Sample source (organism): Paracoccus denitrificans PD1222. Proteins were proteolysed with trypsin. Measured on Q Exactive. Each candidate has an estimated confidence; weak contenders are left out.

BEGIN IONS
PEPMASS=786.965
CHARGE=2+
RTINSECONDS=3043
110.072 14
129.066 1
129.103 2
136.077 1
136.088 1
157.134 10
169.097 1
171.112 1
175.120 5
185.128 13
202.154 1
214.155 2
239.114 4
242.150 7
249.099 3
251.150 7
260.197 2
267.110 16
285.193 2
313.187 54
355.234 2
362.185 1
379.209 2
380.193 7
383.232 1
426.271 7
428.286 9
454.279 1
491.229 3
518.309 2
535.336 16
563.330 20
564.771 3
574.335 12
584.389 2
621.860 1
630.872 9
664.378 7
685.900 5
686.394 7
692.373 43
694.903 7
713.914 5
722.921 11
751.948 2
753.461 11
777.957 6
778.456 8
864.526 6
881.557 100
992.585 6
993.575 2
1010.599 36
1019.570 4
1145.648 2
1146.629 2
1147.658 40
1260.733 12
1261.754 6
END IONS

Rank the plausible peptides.
* ALQLHEPSLRPALK - 99%

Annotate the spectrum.
* 110.072 = immonium H
* 129.103 = y1-H2O+
* 157.134 = a2+
* 169.097 = int(PA)
* 185.128 = b2+
* 214.155 = int(LQ-CO)
* 239.114 = int(HE-CO)
* 242.150 = int(LQ)
* 249.099 = int(HE-H2O)
* 251.150 = int(LH)
* 260.197 = y2+
* 267.110 = int(HE)
* 285.193 = a3+
* 313.187 = b3+
* 355.234 = int(LQL)
* 362.185 = int(LHE-H2O)
* 379.209 = int(QLH)
* 380.193 = int(LHE)
* 426.271 = b4+
* 428.286 = y4+
* 454.279 = int(PSLR)
* 535.336 = a5+
* 563.330 = b5+
* 574.335 = y10++
* 584.389 = y5+
* 630.872 = y11++
* 664.378 = a6+
* 685.900 = y12-H2O++
* 686.394 = y12-NH3++
* 692.373 = b6+
* 694.903 = y12++
* 713.914 = b13++
* 777.957 = precursor-H2O++
* 778.456 = precursor-NH3++
* 864.526 = y8-NH3+
* 881.557 = y8+
* 992.585 = y9-H2O+
* 993.575 = y9-NH3+
* 1010.599 = y9+
* 1145.648 = b10+
* 1147.658 = y10+
* 1260.733 = y11+